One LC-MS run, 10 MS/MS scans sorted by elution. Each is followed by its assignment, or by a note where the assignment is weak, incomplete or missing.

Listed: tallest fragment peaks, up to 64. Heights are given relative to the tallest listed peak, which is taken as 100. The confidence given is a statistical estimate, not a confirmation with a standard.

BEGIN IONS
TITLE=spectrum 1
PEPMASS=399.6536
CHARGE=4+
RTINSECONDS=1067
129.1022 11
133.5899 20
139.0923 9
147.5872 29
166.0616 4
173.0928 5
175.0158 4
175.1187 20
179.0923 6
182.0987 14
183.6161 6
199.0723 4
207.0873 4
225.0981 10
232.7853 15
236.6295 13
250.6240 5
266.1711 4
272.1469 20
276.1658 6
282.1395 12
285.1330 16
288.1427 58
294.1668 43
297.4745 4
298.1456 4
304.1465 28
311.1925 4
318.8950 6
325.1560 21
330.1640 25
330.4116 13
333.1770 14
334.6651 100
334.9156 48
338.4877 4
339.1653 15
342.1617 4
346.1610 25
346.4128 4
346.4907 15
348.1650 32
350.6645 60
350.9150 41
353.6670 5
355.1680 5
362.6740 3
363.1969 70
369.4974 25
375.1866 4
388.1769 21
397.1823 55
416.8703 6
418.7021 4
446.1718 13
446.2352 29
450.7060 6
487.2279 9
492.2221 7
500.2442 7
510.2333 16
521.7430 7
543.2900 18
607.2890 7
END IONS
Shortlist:
1. RHS[Phospho]HSHS[Phospho]PM[Oxidation]STR, probability 70%
2. RHSHS[Phospho]HS[Phospho]PM[Oxidation]STR, probability 20%
3. RHS[Phospho]HS[Phospho]HSPM[Oxidation]STR, probability 5%
Too few site-determining ions to place the modification firmly.
Protein: Transformer-2 protein homolog beta (TRA2B, P62995) | Protein positions: 93-104 | Precursor neutral mass: 1594.585 Da
Interpreted peaks under the best match:
m/z 175.1187: y1
m/z 276.1658: y2
m/z 363.1969: y3
m/z 510.2333: y4
m/z 607.2890: y5
m/z 304.1465: y5++
m/z 294.1668: b2
m/z 147.5872: b2++
m/z 446.2352: y4-CH4SO
m/z 492.2221: y4-H2O
m/z 543.2900: y5-CH4SO
m/z 272.1469: y5-CH4SO++
m/z 450.7060: y8-H3PO4++
m/z 182.0987: b3-H3PO4++
m/z 500.2442: b4-H3PO4
m/z 250.6240: b4-H3PO4++
m/z 362.6740: b6-H3PO4++
m/z 446.1718: b7-H3PO4++
m/z 266.1711: a2

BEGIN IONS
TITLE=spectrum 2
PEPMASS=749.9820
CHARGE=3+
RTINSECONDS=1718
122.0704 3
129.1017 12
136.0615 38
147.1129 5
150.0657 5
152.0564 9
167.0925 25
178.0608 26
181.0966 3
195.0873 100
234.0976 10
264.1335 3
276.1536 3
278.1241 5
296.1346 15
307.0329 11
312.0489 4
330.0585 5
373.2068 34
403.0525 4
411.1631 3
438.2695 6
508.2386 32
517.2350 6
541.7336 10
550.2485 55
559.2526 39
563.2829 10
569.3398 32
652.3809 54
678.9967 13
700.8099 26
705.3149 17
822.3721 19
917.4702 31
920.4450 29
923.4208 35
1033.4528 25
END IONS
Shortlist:
1. GHTDTEGRPPS[Phospho]PPPTST[Phospho]PEK, probability 40%
2. GHTDTEGRPPS[Phospho]PPPTS[Phospho]TPEK, probability 25%
3. GHTDTEGRPPS[Phospho]PPPT[Phospho]STPEK, probability 15%
4. other, probability 20%
Too few site-determining ions to place the modification firmly.
Precursor neutral mass: 2246.924 Da
Interpreted peaks under the best match:
m/z 147.1129: y1
m/z 276.1536: y2
m/z 373.2068: y3
m/z 1033.4528: y9
m/z 517.2350: y9++
m/z 195.0873: b2
m/z 296.1346: b3
m/z 411.1631: b4
m/z 129.1017: y1-H2O
m/z 508.2386: y9-H2O++
m/z 278.1241: b3-H2O
m/z 559.2526: b11-H3PO4++
m/z 167.0925: a2

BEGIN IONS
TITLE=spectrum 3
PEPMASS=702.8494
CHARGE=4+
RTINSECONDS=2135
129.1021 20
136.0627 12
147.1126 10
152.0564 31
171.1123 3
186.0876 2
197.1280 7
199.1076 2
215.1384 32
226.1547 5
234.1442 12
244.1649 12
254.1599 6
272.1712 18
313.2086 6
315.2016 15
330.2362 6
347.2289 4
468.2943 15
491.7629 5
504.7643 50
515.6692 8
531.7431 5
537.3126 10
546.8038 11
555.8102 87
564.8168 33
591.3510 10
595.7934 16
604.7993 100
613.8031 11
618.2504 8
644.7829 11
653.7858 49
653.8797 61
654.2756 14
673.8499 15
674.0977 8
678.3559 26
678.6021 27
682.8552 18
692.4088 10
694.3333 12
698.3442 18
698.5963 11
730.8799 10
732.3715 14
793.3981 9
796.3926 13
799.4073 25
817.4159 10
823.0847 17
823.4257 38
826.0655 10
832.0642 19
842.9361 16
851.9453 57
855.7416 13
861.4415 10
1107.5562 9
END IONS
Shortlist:
1. ELPRPVLEGQQS[Phospho]ERTPNNRPDAPK, probability 70%
2. ELPRPVLEGQQSERT[Phospho]PNNRPDAPK, probability 15%
Too few site-determining ions to place the modification firmly.
Precursor neutral mass: 2807.368 Da
Interpreted peaks under the best match:
m/z 147.1126: y1
m/z 244.1649: y2
m/z 315.2016: y3
m/z 504.7643: y9++
m/z 692.4088: b6
m/z 832.0642: b21+++
m/z 855.7416: b22+++
m/z 129.1021: y1-H2O
m/z 226.1547: y2-H2O
m/z 732.3715: y13-H3PO4++
m/z 796.3926: y14-H3PO4++
m/z 851.9453: b15-H3PO4++
m/z 215.1384: a2
m/z 678.3559: prec-H3PO4++++
m/z 698.3442: prec-H2O++++
m/z 698.5963: prec-NH3++++
m/z 678.6021: prec-H3PO4++++ isotope

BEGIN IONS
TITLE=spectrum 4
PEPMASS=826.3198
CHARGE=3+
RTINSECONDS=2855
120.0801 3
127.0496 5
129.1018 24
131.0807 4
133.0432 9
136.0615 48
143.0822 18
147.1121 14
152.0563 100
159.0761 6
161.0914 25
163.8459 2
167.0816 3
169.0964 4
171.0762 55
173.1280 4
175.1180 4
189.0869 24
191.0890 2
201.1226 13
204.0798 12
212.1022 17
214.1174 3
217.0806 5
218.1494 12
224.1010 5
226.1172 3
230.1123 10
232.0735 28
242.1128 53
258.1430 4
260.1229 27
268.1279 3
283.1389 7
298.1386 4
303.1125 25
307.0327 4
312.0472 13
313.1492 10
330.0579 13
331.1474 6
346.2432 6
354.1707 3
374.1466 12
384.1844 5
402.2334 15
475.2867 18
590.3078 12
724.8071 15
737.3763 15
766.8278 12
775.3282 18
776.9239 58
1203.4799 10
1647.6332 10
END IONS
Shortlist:
1. TSAAAC[Carbamidomethyl]AVTDLS[Phospho]DDS[Phospho]DFDEKAK, probability 60%
2. TSAAAC[Carbamidomethyl]AVT[Phospho]DLSDDS[Phospho]DFDEKAK, probability 15%
3. TSAAAC[Carbamidomethyl]AVT[Phospho]DLS[Phospho]DDSDFDEKAK, probability 15%
Too few site-determining ions to place the modification firmly.
Protein: Something about silencing protein 10 (UTP3, Q9NQZ2) | Protein positions: 354-375 | Precursor neutral mass: 2475.938 Da
Interpreted peaks under the best match:
m/z 147.1121: y1
m/z 218.1494: y2
m/z 346.2432: y3
m/z 475.2867: y4
m/z 590.3078: y5
m/z 737.3763: y6
m/z 189.0869: b2
m/z 260.1229: b3
m/z 129.1018: y1-H2O
m/z 201.1226: y2-NH3
m/z 1647.6332: y14-H3PO4
m/z 171.0762: b2-H2O
m/z 242.1128: b3-H2O
m/z 313.1492: b4-H2O
m/z 384.1844: b5-H2O
m/z 161.0914: a2
m/z 212.1022: int. SAA-H2O
m/z 214.1174: int. AAA
m/z 230.1123: int. SAA
m/z 303.1125: int. AAC[Carbamidomethyl]
m/z 374.1466: int. AAAC[Carbamidomethyl]
m/z 120.0801: immonium F
m/z 133.0432: immonium C(cam)

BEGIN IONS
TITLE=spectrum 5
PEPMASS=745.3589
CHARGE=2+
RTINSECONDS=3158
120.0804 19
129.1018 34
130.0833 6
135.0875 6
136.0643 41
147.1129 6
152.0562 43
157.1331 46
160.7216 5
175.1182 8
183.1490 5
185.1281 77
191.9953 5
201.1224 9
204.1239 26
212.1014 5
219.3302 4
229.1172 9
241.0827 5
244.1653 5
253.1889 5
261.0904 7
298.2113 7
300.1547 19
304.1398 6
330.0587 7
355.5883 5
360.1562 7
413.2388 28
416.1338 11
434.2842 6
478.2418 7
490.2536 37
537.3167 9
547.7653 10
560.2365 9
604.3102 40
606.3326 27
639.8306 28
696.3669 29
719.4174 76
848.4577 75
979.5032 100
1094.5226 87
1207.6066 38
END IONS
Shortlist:
1. LALDMEIS[Phospho]AYRK, probability 99%
Protein: Lamin-B1 (LMNB1, P20700) | Protein positions: 368-379 | Precursor neutral mass: 1488.703 Da | Order taken from the database: L1-A2, M5-S8, A9-R11
Interpreted peaks:
m/z 147.1129: y1
m/z 537.3167: y4
m/z 185.1281: b2
m/z 298.2113: b3
m/z 413.2388: b4
m/z 129.1018: y1-H2O
m/z 606.3326: y5-H3PO4
m/z 719.4174: y6-H3PO4
m/z 848.4577: y7-H3PO4
m/z 979.5032: y8-H3PO4
m/z 490.2536: y8-H3PO4++
m/z 1094.5226: y9-H3PO4
m/z 547.7653: y9-H3PO4++
m/z 1207.6066: y10-H3PO4
m/z 604.3102: y10-H3PO4++
m/z 639.8306: y11-H3PO4++
m/z 157.1331: a2
m/z 696.3669: prec-H3PO4++
m/z 201.1224: int. LD-CO
m/z 229.1172: int. LD
m/z 261.0904: int. ME
m/z 300.1547: int. ALD
m/z 360.1562: int. LDM

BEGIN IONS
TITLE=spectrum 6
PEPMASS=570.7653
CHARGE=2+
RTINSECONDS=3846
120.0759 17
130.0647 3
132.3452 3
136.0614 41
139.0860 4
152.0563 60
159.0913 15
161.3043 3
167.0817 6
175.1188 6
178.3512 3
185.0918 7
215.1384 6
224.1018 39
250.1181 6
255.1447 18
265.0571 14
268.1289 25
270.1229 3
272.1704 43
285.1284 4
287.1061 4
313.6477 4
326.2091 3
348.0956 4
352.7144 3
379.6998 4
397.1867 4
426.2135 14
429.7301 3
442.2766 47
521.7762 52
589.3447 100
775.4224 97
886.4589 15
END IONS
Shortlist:
1. S[Phospho]PTWFGIPR, probability 98%
Protein: General transcription factor II-I (GTF2I, P78347) | Protein positions: 620-628 | Precursor neutral mass: 1139.516 Da | Order taken from the database: S1-P2, G6-I7
Interpreted peaks:
m/z 175.1188: y1
m/z 272.1704: y2
m/z 442.2766: y4
m/z 589.3447: y5
m/z 775.4224: y6
m/z 265.0571: b2
m/z 255.1447: y2-NH3
m/z 379.6998: y6-NH3++
m/z 429.7301: y7-H2O++
m/z 167.0817: b2-H3PO4
m/z 268.1289: b3-H3PO4
m/z 348.0956: b3-H2O
m/z 521.7762: prec-H3PO4++
m/z 159.0913: immonium W

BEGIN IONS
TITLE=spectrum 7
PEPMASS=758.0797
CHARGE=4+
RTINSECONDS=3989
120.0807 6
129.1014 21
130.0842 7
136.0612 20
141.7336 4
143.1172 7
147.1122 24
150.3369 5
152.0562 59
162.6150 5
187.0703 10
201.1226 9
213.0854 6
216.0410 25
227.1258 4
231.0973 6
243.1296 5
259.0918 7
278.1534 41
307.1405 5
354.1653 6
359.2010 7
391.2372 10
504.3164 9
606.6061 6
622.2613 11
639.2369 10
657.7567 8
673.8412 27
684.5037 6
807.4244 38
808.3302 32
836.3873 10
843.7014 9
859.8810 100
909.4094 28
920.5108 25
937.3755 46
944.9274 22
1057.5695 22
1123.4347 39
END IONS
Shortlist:
1. EELMHGEEADAVY[Phospho]ESMAHLSTDLLMK, probability 85%
2. EELMHGEEADAVYES[Phospho]MAHLSTDLLMK, probability 5%
Too few site-determining ions to place the modification firmly.
Protein: Phosphoinositide 3-kinase adapter protein 1 (PIK3AP1, Q6ZUJ8) | Protein positions: 407-432 | Precursor neutral mass: 3028.290 Da | Order taken from the database: L3-D10, Y13-E14, S15-A17, S20-D22
Interpreted peaks under the best match:
m/z 147.1122: y1
m/z 278.1534: y2
m/z 391.2372: y3
m/z 504.3164: y4
m/z 807.4244: y7
m/z 920.5108: y8
m/z 1057.5695: y9
m/z 673.8412: y12++
m/z 859.8810: y14++
m/z 909.4094: y15++
m/z 606.6061: y15+++
m/z 944.9274: y16++
m/z 259.0918: b2
m/z 129.1014: y1-H2O
m/z 130.0842: y1-NH3
m/z 354.1653: b3-H2O
m/z 622.2613: b5-H2O
m/z 808.3302: b7-H2O
m/z 937.3755: b8-H2O
m/z 1123.4347: b10-H2O
m/z 231.0973: a2
m/z 187.0703: int. GE
m/z 201.1226: int. LS
m/z 216.0410: immonium Y(ph)

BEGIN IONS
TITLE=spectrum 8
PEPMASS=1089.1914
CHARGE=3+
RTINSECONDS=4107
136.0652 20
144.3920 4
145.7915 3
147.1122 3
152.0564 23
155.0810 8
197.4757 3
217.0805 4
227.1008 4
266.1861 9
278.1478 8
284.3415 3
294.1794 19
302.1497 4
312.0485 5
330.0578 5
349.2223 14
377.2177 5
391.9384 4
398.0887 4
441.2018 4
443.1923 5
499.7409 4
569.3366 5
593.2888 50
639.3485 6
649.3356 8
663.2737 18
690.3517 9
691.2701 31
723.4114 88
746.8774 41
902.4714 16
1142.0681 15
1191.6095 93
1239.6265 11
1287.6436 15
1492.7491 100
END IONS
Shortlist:
1. SET[Phospho]PPVPPPPPYLASYPGFPENGAPGPPISR, probability 80%
2. S[Phospho]ETPPVPPPPPYLASYPGFPENGAPGPPISR, probability 10%
Too few site-determining ions to place the modification firmly.
Protein: Protein PRRC2A (PRRC2A, P48634) | Protein positions: 823-853 | Precursor neutral mass: 3264.552 Da
Interpreted peaks under the best match:
m/z 569.3366: y5
m/z 723.4114: y7
m/z 1191.6095: y12
m/z 1492.7491: y15
m/z 746.8774: y15++
m/z 1239.6265: y24++
m/z 217.0805: b2
m/z 398.0887: b3
m/z 691.2701: b6
m/z 593.2888: b6-H3PO4
m/z 690.3517: b7-H3PO4
m/z 663.2737: a6
m/z 155.0810: int. PG
m/z 227.1008: int. PE
m/z 294.1794: int. PPV
m/z 302.1497: int. PGF
m/z 639.3485: int. PPPYLA
m/z 649.3356: int. PPPPPY

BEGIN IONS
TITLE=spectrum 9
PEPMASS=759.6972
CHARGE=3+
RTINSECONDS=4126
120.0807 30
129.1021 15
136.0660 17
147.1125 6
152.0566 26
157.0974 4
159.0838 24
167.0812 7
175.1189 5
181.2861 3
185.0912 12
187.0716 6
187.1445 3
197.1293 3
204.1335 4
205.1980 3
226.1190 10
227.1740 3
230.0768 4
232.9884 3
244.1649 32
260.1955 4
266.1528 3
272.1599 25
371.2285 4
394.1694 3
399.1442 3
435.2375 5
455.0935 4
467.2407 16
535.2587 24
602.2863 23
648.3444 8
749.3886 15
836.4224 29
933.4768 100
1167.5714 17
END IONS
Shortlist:
1. SALVTSSSS[Phospho]LPSFPSTLSWSR, probability 55%
2. SALVTSSS[Phospho]SLPSFPSTLSWSR, probability 10%
3. SALVTSS[Phospho]SSLPSFPSTLSWSR, probability 10%
4. SALVTS[Phospho]SSSLPSFPSTLSWSR, probability 10%
5. other, probability 15%
Too few site-determining ions to place the modification firmly.
Protein: ARF GTPase-activating protein GIT2 (GIT2, Q14161) | Protein positions: 551-571 | Precursor neutral mass: 2276.070 Da
Interpreted peaks under the best match:
m/z 175.1189: y1
m/z 535.2587: y4
m/z 648.3444: y5
m/z 749.3886: y6
m/z 836.4224: y7
m/z 933.4768: y8
m/z 467.2407: y8++
m/z 1167.5714: y10
m/z 272.1599: b3
m/z 371.2285: b4
m/z 244.1649: a3
m/z 157.0974: int. PS-CO
m/z 167.0812: int. PS-H2O
m/z 185.0912: int. PS
m/z 120.0807: immonium F

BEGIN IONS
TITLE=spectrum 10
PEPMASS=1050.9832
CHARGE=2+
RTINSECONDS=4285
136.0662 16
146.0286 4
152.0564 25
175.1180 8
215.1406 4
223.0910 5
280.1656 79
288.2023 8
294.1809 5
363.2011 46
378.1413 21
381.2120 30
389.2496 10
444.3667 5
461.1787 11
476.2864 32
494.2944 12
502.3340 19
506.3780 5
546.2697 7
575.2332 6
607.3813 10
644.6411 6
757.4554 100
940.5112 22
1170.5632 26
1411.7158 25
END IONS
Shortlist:
1. S[Phospho]PLTILQDDNS[Phospho]PGTLTLR, probability 99%
Protein: Cell division cycle-associated protein 3 (CDCA3, Q99618) | Protein positions: 199-216 | Precursor neutral mass: 2099.952 Da | Order taken from the database: S1-L3, T4-S11, P12-T14
Interpreted peaks:
m/z 175.1180: y1
m/z 288.2023: y2
m/z 389.2496: y3
m/z 502.3340: y4
m/z 757.4554: y7
m/z 378.1413: b3
m/z 940.5112: y9-H3PO4
m/z 1170.5632: y11-H3PO4
m/z 1411.7158: y13-H3PO4
m/z 280.1656: b3-H3PO4
m/z 381.2120: b4-H3PO4
m/z 461.1787: b4-H2O
m/z 494.2944: b5-H3PO4
m/z 607.3813: b6-H3PO4
m/z 215.1406: int. LT

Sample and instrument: Species of origin: Homo sapiens. Conditions of this sample: material: cancer cell line. The protease used was trypsin. MS instrument: Q Exactive Plus.